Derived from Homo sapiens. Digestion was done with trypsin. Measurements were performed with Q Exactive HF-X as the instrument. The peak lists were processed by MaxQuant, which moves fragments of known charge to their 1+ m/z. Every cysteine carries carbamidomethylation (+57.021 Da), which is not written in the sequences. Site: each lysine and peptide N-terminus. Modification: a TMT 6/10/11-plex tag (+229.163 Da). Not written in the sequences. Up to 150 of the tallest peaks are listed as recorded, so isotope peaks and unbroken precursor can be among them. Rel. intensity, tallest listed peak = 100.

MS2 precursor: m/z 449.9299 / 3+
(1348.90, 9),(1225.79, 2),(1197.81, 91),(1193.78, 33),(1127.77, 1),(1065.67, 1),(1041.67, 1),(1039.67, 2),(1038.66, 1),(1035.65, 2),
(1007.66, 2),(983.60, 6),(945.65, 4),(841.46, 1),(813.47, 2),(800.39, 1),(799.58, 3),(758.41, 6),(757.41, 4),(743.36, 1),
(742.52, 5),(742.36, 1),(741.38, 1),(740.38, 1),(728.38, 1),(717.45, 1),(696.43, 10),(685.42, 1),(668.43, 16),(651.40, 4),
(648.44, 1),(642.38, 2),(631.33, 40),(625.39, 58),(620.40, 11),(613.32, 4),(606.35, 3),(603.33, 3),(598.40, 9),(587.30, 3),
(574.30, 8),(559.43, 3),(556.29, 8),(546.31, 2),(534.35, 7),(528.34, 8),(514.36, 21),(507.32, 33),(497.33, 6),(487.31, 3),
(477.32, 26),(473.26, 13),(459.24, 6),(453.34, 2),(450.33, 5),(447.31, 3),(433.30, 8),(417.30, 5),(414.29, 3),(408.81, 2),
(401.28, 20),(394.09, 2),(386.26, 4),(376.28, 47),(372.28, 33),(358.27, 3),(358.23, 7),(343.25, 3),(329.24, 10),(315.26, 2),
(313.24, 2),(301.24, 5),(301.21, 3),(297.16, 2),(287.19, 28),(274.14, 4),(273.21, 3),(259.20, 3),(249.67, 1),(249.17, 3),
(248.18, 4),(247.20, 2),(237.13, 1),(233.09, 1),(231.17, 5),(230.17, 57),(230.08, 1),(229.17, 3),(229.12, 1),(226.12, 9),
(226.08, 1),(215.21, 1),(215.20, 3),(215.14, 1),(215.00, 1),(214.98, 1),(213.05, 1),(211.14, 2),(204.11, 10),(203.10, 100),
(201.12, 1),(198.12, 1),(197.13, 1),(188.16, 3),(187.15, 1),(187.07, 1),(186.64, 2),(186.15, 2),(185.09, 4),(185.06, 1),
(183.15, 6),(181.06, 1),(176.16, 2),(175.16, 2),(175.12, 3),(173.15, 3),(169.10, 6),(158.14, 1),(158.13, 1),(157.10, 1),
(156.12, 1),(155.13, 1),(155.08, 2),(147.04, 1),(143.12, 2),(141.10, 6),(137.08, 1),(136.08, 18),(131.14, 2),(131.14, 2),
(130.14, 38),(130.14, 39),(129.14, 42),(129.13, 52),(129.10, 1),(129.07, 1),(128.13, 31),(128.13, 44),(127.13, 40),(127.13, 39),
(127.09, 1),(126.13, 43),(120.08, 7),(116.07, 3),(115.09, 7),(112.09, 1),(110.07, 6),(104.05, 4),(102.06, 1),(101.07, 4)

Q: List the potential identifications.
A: QDTGPLMK 0.99

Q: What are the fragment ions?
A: 101.07: imm(Q) | 104.05: imm(M) | 126.13: reporter | 127.13: reporter | 127.13: reporter | 128.13: reporter | 128.13: reporter | 129.13: reporter | 129.14: reporter | 130.14: reporter | 130.14: reporter | 131.14: reporter | 131.14: reporter | 230.17: cleaved tag | 231.17: cleaved tag 13C | 358.23: b_1 | 358.27: y_1-H2O | 376.28: y_1 | 473.26: b_2 | 507.32: y_2 | 546.31: a_3 | 556.29: b_3-H2O | 574.30: b_3 | 603.33: a_4 | 613.32: b_4-H2O | 620.40: y_3 | 631.33: b_4 | 717.45: y_4 | 728.38: b_5 | 813.47: a_6 | 841.46: b_6